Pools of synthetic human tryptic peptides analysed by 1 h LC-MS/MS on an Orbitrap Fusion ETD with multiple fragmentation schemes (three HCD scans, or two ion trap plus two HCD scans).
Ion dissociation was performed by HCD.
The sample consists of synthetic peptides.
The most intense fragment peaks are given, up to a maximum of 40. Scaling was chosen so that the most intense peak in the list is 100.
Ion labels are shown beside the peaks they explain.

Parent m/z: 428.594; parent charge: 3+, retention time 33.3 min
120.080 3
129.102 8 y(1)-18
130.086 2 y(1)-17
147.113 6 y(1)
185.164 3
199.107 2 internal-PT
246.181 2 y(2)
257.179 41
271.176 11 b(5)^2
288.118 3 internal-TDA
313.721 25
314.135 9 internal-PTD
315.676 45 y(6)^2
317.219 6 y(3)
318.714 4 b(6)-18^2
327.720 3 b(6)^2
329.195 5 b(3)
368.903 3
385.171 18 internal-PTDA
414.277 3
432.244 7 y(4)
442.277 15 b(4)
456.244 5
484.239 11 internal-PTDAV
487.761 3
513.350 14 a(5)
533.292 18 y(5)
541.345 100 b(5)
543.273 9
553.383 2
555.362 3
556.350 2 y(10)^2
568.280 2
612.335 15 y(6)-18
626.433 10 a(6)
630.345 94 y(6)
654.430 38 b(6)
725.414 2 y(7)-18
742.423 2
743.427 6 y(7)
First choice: TARLVLPTDAVK
Conf.: near certain, 99%
Modified residues: none
Elemental formula: C57H102N16O17
Monoisotopic mass: 1282.7609 Da
Neutral mass: 1282.760 Da
Order not shown by the fragments: T1-A2